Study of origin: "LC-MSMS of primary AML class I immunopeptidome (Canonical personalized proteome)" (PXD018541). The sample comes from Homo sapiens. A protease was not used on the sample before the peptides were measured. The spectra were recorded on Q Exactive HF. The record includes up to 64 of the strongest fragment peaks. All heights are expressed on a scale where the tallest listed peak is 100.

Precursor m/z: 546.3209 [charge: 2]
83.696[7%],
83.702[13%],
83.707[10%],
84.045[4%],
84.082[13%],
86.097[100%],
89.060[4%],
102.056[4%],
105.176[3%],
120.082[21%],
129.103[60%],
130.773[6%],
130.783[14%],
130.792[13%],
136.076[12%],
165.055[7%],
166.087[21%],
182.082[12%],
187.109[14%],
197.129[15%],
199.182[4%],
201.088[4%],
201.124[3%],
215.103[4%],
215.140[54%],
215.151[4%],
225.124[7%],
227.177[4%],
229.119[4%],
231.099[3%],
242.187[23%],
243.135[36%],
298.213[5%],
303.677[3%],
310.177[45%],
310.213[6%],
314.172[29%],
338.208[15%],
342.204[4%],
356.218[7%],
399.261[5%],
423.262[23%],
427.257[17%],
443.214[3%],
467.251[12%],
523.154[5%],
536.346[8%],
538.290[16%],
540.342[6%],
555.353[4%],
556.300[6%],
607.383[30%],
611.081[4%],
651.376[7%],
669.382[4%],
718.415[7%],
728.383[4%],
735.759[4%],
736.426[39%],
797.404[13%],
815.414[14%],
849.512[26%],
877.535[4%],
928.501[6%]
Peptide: ELIEALLKY (99%)
Modifications: none
Calculated mass: 1090.6274 Da
Matched intensity: 65%
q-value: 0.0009
Protein's organism: Homo sapiens
Measured neutral mass: 1090.627 Da
Peak annotations:
83.696[7%] = unknown,
83.702[13%] = unknown,
83.707[10%] = unknown,
84.045[4%] = immonium E-18,
84.082[13%] = immonium K-17,
86.097[100%] = immonium L/I,
89.060[4%] = unknown,
102.056[4%] = a1,
105.176[3%] = unknown,
120.082[21%] = unknown,
129.103[60%] = unknown,
130.773[6%] = unknown,
130.783[14%] = unknown,
130.792[13%] = unknown,
136.076[12%] = immonium Y,
165.055[7%] = unknown,
166.087[21%] = unknown,
182.082[12%] = y1,
187.109[14%] = unknown,
197.129[15%] = unknown,
199.182[4%] = LI-28 internal,
201.088[4%] = EA internal,
201.124[3%] = unknown,
215.103[4%] = unknown,
215.140[54%] = a2,
215.151[4%] = unknown,
225.124[7%] = b2-18,
227.177[4%] = LI internal,
229.119[4%] = unknown,
231.099[3%] = unknown,
242.187[23%] = LK internal,
243.135[36%] = b2,
298.213[5%] = ALL internal,
303.677[3%] = unknown,
310.177[45%] = y2,
310.213[6%] = unknown,
314.172[29%] = IEA internal,
338.208[15%] = b3-18,
342.204[4%] = unknown,
356.218[7%] = b3,
399.261[5%] = unknown,
423.262[23%] = y3,
427.257[17%] = LIEA internal,
443.214[3%] = unknown,
467.251[12%] = b4-18,
523.154[5%] = unknown,
536.346[8%] = y4,
538.290[16%] = b5-18,
540.342[6%] = unknown,
555.353[4%] = unknown,
556.300[6%] = b5,
607.383[30%] = y5,
611.081[4%] = unknown,
651.376[7%] = b6-18,
669.382[4%] = b6,
718.415[7%] = y6-18,
728.383[4%] = unknown,
735.759[4%] = unknown,
736.426[39%] = y6,
797.404[13%] = unknown,
815.414[14%] = unknown,
849.512[26%] = y7,
877.535[4%] = unknown,
928.501[6%] = unknown